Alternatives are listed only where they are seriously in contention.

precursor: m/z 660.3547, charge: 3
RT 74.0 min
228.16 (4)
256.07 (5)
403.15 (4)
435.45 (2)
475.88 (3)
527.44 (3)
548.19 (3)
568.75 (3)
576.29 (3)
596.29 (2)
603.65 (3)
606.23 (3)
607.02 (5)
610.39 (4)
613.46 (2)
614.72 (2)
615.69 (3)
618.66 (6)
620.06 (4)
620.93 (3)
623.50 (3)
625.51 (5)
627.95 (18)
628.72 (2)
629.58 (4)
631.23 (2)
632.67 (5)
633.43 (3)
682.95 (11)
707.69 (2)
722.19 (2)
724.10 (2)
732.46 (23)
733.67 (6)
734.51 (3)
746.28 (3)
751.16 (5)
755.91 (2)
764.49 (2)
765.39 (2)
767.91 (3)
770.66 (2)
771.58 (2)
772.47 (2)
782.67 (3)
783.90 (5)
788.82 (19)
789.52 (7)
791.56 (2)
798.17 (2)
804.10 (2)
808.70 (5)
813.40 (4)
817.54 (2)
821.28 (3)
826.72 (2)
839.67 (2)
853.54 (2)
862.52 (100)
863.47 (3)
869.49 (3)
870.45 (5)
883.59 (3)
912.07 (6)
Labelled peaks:
862.52,y15²⁺
732.46,y13²⁺
788.82,y14²⁺
682.95,y12²⁺
256.07,b2
228.16,a2
403.15,b3
813.40,y8
Proposed peptide: (+57.02)-VVFIVDLWHPNVAGAER (80%)

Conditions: The study covers Mus musculus and Rattus norvegicus. Multi-epitope affinity purifications with many antibodies against synaptic proteins, using solubilized mouse brain membranes, were analysed by label-free MS to map trans-synaptic protein networks; IgG and target-knockout APs serve as negative controls. Knockdown of the tetraspanin T178B in cultured neurons tested its role in the Neurexin-T178-PTPR core module. Sample details: material: brain membrane fraction; treatment: affinity purification with anti-GBRG2; method: Orbitrap Elite, CID top10. Digestion of the proteins employed trypsin. Fragmentation: CID. Fragment masses are of low resolution, good to about 0.5 m/z.